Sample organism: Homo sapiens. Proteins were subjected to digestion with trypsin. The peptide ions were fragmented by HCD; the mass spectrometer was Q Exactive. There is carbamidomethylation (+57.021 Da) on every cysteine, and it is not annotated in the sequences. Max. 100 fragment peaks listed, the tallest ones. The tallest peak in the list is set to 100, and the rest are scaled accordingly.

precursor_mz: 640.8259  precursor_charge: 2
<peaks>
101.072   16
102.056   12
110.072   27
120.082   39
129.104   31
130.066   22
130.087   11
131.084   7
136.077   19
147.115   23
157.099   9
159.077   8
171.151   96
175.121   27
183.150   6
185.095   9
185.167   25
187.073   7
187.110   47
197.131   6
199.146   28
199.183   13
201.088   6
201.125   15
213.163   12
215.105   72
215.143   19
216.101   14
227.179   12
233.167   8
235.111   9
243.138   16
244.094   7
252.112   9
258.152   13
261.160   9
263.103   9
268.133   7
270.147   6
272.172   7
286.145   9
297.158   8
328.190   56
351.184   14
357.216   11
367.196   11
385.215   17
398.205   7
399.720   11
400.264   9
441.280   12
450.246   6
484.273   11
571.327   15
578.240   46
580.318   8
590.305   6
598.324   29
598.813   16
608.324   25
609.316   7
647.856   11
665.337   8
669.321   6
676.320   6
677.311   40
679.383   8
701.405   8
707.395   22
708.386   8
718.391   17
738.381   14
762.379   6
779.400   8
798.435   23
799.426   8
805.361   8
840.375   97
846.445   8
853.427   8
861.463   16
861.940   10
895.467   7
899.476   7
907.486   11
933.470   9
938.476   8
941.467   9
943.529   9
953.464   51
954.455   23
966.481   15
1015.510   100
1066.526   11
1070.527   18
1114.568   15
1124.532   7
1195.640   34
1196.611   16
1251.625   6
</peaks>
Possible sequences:
1) DVIIYVGCGER, probability 0.99
Chemical formula: C55H89N15O18S
Bond coverage: 6 of 10
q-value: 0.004
From protein: V-type proton ATPase catalytic subunit A (ATP6V1A, P38606)
Position in protein: 270-280
Order not shown by the fragments: D1-V2, G7-E10
Assigned peaks:
  175.121 y1
  578.240 y5
  677.311 y6
  840.375 y7
  953.464 y8
  215.105 b2
  328.190 b3
  441.280 b4
  187.110 a2
  102.056 immonium E
  136.077 immonium Y